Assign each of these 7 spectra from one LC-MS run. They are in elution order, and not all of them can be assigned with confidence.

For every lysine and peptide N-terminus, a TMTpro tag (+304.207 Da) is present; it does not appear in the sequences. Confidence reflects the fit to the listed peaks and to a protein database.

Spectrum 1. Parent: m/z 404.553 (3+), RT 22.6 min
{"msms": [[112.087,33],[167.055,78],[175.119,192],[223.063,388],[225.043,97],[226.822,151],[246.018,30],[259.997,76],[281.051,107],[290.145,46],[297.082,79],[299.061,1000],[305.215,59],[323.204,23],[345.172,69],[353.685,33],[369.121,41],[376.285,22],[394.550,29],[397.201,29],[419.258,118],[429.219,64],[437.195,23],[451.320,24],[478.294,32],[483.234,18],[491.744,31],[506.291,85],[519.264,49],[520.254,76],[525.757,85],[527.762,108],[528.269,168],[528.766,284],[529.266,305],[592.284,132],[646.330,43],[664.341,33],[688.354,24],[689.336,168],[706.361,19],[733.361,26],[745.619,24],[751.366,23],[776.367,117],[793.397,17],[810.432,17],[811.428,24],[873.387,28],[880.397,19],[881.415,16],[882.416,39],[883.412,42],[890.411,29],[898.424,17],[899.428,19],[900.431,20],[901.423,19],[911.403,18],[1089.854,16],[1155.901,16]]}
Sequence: NSPYRDR (confidence 0.60); another sequence or form (confidence 0.40)
What each peak is: imm(R-NH3) = 112.087; y1 = 175.119; y2 = 290.145; whole tag = 305.215; y5-NH3++ = 345.172; y5++ = 353.685; y6++ = 397.201; b1 = 419.258; y3-NH3 = 429.219; a2 = 478.294; b2 = 506.291; b6++ = 519.264; y4-NH3 = 592.284; y5-H2O = 688.354; y5-NH3 = 689.336; y5 = 706.361; y6-NH3 = 776.367; y6 = 793.397

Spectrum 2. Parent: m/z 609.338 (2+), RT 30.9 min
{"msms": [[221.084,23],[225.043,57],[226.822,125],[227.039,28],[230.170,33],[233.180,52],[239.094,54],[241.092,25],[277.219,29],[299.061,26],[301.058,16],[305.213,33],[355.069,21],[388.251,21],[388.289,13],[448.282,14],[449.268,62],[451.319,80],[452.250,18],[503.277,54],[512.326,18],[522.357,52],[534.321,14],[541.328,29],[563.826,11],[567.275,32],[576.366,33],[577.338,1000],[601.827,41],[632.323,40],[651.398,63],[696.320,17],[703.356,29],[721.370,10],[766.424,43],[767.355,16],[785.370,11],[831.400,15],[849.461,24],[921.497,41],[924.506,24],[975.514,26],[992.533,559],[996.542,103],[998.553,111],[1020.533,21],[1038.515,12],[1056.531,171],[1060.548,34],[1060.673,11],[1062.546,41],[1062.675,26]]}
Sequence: none found

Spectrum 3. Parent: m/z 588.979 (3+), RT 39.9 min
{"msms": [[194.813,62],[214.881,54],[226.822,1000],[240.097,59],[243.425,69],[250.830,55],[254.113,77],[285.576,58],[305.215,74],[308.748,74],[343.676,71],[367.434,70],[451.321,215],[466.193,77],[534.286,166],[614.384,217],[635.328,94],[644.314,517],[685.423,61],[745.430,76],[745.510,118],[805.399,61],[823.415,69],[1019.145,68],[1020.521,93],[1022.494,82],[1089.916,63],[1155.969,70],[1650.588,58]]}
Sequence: DGGTSTEQAYK (confidence 0.95)
Share of listed intensity explained: 25%
What each peak is: whole tag = 305.215; y1 = 451.321; b3 = 534.286; y2 = 614.384; b4 = 635.328; y3 = 685.423; b6-H2O = 805.399; b6 = 823.415

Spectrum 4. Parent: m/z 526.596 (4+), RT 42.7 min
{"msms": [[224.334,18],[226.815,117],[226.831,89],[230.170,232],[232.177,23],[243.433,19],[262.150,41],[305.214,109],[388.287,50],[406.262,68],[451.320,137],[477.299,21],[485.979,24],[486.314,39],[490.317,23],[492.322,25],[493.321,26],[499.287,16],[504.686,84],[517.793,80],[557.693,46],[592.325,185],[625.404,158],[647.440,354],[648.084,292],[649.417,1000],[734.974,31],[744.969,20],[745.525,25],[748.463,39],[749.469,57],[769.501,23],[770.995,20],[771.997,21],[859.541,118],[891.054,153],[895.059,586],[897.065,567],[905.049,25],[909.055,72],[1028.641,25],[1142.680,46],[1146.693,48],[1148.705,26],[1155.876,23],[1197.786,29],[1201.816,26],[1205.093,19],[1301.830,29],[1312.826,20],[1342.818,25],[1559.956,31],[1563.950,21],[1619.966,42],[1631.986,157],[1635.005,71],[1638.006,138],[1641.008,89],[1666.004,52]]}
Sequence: TADKKPVK (confidence 0.70); another sequence or form (confidence 0.30)
What each peak is: whole tag = 305.214; b1 = 406.262; y1 = 451.320; b2 = 477.299; b5+++ = 486.314; y5+++ = 504.686; b3 = 592.325; y3 = 647.440

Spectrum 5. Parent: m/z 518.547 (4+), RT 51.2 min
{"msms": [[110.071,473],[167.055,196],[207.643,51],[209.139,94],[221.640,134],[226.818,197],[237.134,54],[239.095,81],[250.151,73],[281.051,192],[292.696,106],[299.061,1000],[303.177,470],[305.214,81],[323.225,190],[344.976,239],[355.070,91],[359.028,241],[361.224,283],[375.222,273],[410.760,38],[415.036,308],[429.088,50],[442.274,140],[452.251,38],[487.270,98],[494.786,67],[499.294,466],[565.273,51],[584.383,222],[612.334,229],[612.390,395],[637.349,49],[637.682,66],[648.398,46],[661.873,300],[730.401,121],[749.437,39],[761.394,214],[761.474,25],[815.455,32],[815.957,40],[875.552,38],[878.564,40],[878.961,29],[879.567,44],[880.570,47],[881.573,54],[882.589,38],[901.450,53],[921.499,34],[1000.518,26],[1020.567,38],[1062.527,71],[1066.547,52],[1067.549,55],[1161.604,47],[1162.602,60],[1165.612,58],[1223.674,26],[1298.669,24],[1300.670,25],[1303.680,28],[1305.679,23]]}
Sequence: no peptide assigned

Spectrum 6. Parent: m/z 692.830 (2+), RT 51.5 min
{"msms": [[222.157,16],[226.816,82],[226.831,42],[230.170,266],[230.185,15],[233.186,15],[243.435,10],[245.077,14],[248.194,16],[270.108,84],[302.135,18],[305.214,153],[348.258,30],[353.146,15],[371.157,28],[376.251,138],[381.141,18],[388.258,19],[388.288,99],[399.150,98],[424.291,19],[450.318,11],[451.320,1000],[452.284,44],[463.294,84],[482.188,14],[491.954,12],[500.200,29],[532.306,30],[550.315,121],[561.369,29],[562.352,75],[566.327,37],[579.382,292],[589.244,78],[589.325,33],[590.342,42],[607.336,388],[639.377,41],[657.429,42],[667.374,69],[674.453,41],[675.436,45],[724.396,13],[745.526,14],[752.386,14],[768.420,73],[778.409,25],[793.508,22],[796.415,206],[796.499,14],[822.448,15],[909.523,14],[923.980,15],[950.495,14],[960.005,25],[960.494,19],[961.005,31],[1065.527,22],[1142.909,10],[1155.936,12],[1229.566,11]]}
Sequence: FGGTEPGDETA (confidence 0.85); another sequence or form (confidence 0.15)
Share of listed intensity explained: 18%
What each peak is: y3-H2O = 302.135; whole tag = 305.214; a1 = 424.291; b1 = 452.284; b3 = 566.327; y6 = 589.244; a4 = 639.377; b4 = 667.374; a5 = 768.420; b5-H2O = 778.409; b5 = 796.415; b7 = 950.495; b8 = 1065.527

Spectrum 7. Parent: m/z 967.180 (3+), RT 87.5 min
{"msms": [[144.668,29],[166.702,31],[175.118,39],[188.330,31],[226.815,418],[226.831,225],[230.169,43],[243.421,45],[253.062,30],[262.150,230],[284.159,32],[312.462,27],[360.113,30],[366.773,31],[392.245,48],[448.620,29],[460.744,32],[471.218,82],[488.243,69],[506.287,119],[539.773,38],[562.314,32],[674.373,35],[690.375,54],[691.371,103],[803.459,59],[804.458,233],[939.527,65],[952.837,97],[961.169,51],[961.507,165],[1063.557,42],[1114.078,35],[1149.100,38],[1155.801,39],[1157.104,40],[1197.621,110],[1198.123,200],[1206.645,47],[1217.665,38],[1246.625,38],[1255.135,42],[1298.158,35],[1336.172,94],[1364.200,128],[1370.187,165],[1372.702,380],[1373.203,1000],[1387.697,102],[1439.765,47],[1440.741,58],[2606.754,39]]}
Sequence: SNPATYTGVFTPVRELFAGVPESR (confidence 0.90)
Share of listed intensity explained: 25%
What each peak is: y1 = 175.118; y2 = 262.150; b1 = 392.245; y4-NH3 = 471.218; y4 = 488.243; b2 = 506.287; b4 = 674.373; prec-H2O+++ = 961.169; prec-NH3+++ = 961.507; y21++ = 1149.100; b19++ = 1157.104; y22++ = 1197.621; b20-NH3++ = 1198.123; b20++ = 1206.645; y13-NH3 = 1439.765

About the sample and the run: The peptides result from digestion with trypsin. For these measurements the instrument was Orbitrap Fusion Lumos.